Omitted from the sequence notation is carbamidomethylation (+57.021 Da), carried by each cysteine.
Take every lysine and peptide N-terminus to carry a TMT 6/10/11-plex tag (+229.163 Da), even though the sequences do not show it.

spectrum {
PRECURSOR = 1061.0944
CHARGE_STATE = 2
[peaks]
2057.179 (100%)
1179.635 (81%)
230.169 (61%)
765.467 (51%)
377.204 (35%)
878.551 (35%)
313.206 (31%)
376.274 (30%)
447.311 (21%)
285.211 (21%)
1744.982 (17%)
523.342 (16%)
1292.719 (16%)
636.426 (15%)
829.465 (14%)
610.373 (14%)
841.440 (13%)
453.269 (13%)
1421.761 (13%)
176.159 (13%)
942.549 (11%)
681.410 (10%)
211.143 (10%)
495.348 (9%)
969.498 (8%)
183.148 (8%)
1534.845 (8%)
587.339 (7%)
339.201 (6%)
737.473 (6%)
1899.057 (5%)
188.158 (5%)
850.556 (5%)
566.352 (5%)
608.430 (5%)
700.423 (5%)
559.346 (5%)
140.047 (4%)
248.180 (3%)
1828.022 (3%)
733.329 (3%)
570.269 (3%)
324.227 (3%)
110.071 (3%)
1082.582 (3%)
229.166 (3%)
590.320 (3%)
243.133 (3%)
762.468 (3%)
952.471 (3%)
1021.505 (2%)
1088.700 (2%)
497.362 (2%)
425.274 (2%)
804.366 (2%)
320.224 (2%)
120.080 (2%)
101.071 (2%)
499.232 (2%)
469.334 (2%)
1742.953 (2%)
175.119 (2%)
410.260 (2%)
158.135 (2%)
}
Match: M[Oxidation]PIIEIPLQCAYAK
Est. probability: 99%
Alternatives: none in contention
Share of listed intensity explained: 67%
Backbone bonds with an ion: 12 of 13
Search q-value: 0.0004
Species: Nematostella vectensis
Peak assignments: Imm-Q at 101.071; whole tag at 230.169; int(PII) at 324.227; int(PLQ) at 339.201; y1 at 376.274; b1 at 377.204; b2-CH4SO at 410.260; y2 at 447.311; int(PIIE) at 453.269; int(PLQC) at 499.232; b3-CH4SO at 523.342; a3 at 559.346; int(PIIEI) at 566.352; int(PLQCA) at 570.269; b3 at 587.339; y8++ at 590.320; y3 at 610.373; b4-CH4SO at 636.426; y4 at 681.410; b4 at 700.423; int(PLQCAY) at 733.329; b5-CH4SO at 765.467; b5 at 829.465; y5 at 841.440; b6-CH4SO at 878.551; b6 at 942.549; y6-NH3 at 952.471; y6 at 969.498; y7 at 1082.582; y8 at 1179.635; y9 at 1292.719; y10 at 1421.761; y11 at 1534.845; y13 at 1744.982

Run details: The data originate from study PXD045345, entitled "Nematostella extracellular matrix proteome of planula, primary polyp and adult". Sample from Nematostella vectensis. Conditions of this sample: material: decellularized mesoglea (extracellular matrix). The proteins underwent trypsin digestion. Spectrometer: Q Exactive.